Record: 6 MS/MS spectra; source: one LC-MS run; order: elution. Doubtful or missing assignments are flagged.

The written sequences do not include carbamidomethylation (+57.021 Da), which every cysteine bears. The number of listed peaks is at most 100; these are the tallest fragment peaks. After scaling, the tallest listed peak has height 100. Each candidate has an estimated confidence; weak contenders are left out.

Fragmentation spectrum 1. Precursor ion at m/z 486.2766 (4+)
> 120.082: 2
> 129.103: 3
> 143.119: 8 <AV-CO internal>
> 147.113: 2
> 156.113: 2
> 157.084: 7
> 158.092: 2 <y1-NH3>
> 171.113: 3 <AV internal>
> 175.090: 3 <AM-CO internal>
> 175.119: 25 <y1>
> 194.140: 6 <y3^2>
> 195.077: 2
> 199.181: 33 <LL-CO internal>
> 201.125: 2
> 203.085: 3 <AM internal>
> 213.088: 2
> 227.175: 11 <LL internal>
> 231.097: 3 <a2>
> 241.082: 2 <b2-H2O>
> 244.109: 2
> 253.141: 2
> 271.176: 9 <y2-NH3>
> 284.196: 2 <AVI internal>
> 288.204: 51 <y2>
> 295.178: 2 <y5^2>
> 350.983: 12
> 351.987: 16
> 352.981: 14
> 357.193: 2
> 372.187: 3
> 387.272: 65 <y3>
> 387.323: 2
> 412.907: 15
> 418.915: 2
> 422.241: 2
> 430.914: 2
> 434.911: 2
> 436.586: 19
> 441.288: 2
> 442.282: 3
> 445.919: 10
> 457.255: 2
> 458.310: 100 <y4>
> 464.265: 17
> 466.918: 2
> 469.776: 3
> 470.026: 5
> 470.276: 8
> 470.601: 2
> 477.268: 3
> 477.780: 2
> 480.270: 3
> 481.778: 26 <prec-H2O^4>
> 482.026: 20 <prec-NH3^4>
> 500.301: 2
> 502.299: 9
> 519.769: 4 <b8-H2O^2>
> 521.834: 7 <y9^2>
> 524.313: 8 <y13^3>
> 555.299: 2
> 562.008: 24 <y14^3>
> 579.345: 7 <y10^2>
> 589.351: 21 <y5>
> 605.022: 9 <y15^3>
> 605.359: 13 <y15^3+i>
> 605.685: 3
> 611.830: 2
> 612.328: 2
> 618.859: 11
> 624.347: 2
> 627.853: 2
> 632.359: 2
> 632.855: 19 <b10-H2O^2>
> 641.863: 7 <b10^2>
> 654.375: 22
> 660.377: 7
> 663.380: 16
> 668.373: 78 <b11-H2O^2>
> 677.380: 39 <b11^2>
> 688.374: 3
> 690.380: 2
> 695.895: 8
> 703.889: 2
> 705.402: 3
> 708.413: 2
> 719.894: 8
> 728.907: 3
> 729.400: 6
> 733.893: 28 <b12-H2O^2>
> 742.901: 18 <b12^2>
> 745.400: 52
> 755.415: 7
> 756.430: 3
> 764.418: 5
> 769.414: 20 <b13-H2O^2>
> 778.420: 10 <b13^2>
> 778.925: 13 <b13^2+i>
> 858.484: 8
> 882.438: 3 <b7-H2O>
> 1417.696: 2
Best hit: EELREKDRLLAMAVIR - near certain
Theoretical neutral mass: 1941.0830 Da | Backbone bonds with an ion: 11 of 15

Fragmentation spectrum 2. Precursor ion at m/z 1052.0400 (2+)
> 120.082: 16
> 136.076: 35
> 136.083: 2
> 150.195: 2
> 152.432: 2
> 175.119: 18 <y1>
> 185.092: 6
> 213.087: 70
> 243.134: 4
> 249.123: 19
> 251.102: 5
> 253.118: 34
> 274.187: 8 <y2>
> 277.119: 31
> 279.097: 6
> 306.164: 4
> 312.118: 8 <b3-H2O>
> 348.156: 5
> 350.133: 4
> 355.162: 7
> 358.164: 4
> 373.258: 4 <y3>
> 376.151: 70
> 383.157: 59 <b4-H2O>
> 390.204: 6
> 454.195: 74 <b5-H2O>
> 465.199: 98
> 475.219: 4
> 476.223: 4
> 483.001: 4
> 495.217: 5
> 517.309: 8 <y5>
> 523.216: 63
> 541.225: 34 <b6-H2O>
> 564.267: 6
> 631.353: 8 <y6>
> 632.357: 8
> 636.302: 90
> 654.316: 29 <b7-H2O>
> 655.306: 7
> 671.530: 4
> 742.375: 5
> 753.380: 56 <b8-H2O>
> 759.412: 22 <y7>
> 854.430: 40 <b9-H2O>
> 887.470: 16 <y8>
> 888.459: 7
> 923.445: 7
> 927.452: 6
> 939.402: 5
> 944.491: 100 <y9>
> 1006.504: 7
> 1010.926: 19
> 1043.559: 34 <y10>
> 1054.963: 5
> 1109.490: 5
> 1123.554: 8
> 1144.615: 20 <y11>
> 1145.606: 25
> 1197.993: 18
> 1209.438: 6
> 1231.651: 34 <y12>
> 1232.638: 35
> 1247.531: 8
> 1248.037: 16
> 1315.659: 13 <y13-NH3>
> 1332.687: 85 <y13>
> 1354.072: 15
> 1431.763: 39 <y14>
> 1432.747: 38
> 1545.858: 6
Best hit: Q[+0.9840]EAAASLVTSTVGQQNGSVVR - near certain
Theoretical neutral mass: 2102.0604 Da | Backbone bonds with an ion: 13 of 20

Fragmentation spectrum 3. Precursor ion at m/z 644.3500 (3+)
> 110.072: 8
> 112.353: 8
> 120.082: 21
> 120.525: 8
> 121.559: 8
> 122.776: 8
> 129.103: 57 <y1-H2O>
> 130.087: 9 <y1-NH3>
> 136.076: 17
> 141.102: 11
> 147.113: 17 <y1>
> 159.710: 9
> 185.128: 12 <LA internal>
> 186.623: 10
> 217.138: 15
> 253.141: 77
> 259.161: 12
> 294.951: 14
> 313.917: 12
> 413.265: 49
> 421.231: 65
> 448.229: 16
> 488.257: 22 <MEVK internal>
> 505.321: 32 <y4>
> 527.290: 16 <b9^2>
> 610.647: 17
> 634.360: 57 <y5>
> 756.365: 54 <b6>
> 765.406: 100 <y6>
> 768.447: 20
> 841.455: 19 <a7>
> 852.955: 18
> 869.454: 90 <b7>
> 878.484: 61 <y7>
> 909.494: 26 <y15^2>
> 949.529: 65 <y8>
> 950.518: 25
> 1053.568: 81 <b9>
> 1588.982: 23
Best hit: LNEQRDILALMEVKMK - very likely
Theoretical neutral mass: 1930.0380 Da | Backbone bonds with an ion: 9 of 15

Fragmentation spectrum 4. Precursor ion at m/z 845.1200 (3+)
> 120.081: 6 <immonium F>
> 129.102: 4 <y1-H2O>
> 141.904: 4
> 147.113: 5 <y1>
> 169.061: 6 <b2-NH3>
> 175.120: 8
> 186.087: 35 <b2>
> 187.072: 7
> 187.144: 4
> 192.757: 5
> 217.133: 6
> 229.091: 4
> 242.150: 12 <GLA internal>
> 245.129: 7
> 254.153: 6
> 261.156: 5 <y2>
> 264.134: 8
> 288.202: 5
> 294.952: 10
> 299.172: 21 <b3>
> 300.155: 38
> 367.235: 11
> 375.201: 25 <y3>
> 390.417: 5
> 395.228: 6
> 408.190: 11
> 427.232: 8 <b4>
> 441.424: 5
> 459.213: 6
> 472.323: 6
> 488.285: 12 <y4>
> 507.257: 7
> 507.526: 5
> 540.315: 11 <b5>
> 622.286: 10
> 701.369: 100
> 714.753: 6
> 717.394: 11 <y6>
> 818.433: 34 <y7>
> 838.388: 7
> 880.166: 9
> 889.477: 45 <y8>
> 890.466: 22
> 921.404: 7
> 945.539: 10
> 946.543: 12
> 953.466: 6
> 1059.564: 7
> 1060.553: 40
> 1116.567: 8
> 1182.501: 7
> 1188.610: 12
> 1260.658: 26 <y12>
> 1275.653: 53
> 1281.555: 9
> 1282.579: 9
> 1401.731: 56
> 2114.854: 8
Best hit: GQIQITINGFSISNGLATTQINNK selected as M+1 - likely; else GQIQITIN[+0.9840]GFSISNGLATTQINNK - long shot
Further peaks fit a co-eluting peptide: EGLISQDGSSLEALLR, 2+, precursor 844.45. Ions: 175.120 y1 | 187.072 b2 | 288.202 y2 | 300.155 b3 | 472.323 y4 | 945.539 y9 | 1275.653 y12

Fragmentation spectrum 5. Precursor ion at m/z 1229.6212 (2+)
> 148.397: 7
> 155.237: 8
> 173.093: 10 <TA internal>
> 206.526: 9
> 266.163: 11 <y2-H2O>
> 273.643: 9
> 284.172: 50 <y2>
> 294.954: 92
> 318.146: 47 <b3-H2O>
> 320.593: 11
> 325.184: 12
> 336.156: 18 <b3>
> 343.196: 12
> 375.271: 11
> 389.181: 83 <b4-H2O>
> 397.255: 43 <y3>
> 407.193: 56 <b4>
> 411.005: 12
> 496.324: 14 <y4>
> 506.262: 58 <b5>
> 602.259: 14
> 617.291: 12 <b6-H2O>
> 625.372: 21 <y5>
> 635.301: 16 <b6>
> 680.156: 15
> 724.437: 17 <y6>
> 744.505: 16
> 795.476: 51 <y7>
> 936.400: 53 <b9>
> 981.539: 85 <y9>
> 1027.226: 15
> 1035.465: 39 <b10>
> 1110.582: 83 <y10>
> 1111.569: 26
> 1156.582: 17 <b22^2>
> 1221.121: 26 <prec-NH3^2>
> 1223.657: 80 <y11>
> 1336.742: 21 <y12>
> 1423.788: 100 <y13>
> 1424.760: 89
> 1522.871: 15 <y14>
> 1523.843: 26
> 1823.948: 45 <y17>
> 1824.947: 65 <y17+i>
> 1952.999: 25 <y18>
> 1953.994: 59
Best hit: AYTAVEGDEVSLLEGEAVEVIHK - near certain
Theoretical neutral mass: 2457.2275 Da | Backbone bonds with an ion: 17 of 22

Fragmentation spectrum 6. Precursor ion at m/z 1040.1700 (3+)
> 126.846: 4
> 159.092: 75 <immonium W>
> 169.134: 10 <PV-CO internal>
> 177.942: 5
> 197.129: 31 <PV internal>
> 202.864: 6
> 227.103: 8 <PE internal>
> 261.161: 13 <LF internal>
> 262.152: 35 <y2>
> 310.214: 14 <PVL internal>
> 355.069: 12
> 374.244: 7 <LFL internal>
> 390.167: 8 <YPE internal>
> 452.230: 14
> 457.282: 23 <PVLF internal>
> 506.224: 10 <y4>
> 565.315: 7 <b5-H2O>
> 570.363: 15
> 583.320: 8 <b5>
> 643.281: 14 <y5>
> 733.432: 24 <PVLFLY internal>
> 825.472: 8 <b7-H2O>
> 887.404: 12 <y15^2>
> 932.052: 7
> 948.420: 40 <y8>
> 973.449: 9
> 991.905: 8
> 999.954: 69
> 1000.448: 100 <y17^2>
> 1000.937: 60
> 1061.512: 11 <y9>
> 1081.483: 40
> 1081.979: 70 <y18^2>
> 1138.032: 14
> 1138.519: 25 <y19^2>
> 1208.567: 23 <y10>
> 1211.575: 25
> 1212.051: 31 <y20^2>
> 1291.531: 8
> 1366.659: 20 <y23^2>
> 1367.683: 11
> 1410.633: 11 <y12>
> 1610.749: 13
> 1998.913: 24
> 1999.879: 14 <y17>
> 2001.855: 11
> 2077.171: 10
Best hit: LSWPVLFLYPEYAQ[+0.9840]SDFISAFHEDSR - near certain
Theoretical neutral mass: 3117.4760 Da | Backbone bonds with an ion: 14 of 25

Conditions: Organism: Homo sapiens. Proteins were proteolysed with trypsin. Ions fragmented via HCD.